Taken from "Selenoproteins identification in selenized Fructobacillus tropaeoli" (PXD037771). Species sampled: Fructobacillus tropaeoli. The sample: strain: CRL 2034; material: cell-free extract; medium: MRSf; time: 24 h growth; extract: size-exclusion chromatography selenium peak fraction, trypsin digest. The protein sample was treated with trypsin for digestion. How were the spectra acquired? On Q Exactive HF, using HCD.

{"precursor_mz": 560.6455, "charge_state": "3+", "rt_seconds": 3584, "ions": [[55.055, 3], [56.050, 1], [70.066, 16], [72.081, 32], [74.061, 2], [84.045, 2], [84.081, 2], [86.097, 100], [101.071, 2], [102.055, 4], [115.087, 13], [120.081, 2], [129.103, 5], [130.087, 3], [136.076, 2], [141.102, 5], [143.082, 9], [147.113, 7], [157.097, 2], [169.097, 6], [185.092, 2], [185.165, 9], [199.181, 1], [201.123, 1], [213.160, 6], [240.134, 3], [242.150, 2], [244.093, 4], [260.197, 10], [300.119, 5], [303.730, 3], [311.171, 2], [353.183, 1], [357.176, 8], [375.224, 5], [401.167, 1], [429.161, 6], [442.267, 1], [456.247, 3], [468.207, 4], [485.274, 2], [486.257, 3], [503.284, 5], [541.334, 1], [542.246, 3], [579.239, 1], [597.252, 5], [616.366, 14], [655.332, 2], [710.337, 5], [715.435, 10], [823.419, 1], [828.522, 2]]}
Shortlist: {"AAPAPSDELLVLQDIK": "99%"}
Chemical formula: C75H126N18O25
Error: +0.3 ppm
Backbone bonds with an ion: 10 of 15
Protein: Large-conductance mechanosensitive channel (mscL2, A0A3F3H245)
Protein positions: 105-120
Observed mass: 1678.915 Da
Stretches of unproven order: P5-L9
Ion assignments: y1 +K at 147.11, y1(2+) at 74.06, y2 +I at 260.20, y3 +D at 375.22, y4 +Q at 503.28, y5 +L at 616.37, y6 +V at 715.44, y7 +L at 828.52, b2 +AA at 143.08, b3 +P at 240.13, b4 +A at 311.17, y1-H2O at 129.10, y1-NH3 at 130.09, y4-H2O at 485.27, y4-NH3 at 486.26, a2 at 115.09, internal AP-CO at 141.10, internal PS-CO at 157.10, internal AP at 169.10, internal PS at 185.09, internal LV-CO at 185.17, internal LV at 213.16, internal LQ at 242.15, internal QD at 244.09, internal PSD at 300.12, internal PAPS at 353.18, internal LQD at 357.18, internal PSDE at 429.16, internal VLQD at 456.25, internal PAPSD at 468.21, internal PSDEL at 542.25, internal PAPSDE at 597.25, internal PSDELL at 655.33, immonium P at 70.07, immonium V at 72.08, immonium E-H2O at 84.05, immonium K-NH3 at 84.08, immonium L/I at 86.10, immonium Q at 101.07, immonium E at 102.06